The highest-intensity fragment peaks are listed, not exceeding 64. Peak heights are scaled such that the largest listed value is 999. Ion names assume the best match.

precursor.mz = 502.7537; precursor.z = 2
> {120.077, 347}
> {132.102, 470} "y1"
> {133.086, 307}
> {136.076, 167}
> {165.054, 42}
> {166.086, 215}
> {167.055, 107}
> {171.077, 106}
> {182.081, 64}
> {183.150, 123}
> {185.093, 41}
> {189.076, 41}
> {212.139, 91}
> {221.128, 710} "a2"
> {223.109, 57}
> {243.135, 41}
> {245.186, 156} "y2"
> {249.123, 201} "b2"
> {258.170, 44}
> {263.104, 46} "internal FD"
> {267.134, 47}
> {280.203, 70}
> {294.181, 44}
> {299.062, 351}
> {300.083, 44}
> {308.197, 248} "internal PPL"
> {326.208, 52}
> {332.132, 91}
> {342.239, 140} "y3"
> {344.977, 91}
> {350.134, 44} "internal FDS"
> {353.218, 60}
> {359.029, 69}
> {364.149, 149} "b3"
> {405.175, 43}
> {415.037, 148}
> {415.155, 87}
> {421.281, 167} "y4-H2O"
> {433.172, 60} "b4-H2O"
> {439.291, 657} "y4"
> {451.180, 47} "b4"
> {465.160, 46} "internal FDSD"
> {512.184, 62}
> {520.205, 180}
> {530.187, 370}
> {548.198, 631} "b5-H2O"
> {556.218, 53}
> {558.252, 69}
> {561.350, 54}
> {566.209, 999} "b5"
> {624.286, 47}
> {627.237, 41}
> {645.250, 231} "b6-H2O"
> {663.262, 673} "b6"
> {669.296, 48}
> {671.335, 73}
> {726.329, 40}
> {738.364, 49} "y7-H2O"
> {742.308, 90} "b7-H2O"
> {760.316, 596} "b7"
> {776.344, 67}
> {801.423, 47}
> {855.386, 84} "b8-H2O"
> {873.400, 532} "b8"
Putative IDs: {"TFDSDPPLL": "confident"}
Modifications: none
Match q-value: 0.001
Neutral mass: 1003.493 Da

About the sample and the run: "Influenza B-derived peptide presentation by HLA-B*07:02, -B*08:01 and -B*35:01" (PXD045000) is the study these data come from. Sample from Homo sapiens. Sample conditions: strain: C1R.B*35:01; material: B-lymphoblastoid cells; genotype: transfected with HLA-B*35:01; treatment: uninfected; extract: HLA class I peptides immunopurified with W6/32 antibody; fraction: pool 3. Protease treatment was omitted before the peptides were measured. The mass spectrometer used for acquisition was Q Exactive.